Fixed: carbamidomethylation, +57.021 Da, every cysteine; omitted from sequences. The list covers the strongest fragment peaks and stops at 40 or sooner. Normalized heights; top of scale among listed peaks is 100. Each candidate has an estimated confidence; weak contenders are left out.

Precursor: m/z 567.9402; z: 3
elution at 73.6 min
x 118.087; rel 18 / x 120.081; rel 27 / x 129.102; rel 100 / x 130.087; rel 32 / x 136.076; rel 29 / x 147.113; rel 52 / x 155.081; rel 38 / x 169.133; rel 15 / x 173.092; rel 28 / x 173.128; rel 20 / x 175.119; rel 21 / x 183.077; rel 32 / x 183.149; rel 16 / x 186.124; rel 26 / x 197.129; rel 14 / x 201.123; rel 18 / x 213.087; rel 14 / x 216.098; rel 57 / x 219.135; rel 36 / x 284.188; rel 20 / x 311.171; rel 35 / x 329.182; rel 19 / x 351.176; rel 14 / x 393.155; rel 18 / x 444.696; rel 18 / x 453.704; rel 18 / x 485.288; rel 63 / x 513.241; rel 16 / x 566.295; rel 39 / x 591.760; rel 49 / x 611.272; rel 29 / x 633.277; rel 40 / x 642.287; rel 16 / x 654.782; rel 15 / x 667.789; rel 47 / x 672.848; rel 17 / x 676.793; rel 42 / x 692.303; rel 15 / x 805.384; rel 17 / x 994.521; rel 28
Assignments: no ion series assigned
Call: none found
Precursor neutral mass: 1700.799 Da

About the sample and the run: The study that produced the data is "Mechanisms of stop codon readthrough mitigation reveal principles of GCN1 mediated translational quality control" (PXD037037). Organisms in this study: Caenorhabditis elegans and Homo sapiens. The sample was digested using trypsin. Instrument and fragmentation method: Q Exactive HF, HCD.